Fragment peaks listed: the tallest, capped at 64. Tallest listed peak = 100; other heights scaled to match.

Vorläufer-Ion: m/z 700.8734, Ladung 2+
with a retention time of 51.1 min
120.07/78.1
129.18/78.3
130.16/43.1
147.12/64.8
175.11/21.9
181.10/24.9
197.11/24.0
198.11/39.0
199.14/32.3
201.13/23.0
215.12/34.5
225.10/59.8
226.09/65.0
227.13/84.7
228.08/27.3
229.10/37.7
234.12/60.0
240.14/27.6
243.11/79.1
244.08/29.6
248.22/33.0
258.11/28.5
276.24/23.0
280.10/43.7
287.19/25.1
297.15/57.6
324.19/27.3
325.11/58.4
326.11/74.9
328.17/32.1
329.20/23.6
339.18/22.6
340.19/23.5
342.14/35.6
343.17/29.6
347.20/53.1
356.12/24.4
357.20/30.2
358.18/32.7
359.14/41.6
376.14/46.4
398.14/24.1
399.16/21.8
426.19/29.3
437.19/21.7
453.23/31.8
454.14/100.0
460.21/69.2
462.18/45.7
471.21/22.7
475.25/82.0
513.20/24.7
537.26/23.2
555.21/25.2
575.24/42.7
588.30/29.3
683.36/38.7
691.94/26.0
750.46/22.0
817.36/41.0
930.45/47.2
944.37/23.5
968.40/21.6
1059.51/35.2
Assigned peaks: 147.12 -> y1 | 234.12 -> y2 | 347.20 -> y3 | 462.18 -> y4 | 575.24 -> y5 | 817.36 -> y7 | 930.45 -> y8 | 1059.51 -> y9 | 243.11 -> b2 | 342.14 -> b3 | 471.21 -> b4 | 225.10 -> b2-H2O | 324.19 -> b3-H2O | 325.11 -> b3-NH3 | 453.23 -> b4-H2O | 454.14 -> b4-NH3 | 215.12 -> a2 | 691.94 -> precursor-H2O^2+
Candidate peptides: {"QNVELNQLDLSK": "99%"}
PTMs: none | Formula: C59H101N17O22 | Bond coverage: 9 of 11 | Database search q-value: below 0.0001 | Observed mass: 1399.732 Da

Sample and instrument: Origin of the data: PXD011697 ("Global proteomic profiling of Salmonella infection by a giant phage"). The sample analysed here came from Salmonella phage SPN3US. Sample conditions: material: cells; medium: M9CA medium with glucose. Digestion enzyme: trypsin. Note that the instrument was Orbitrap Fusion Lumos. Low-resolution MS/MS; allow 0.5 m/z on fragment masses.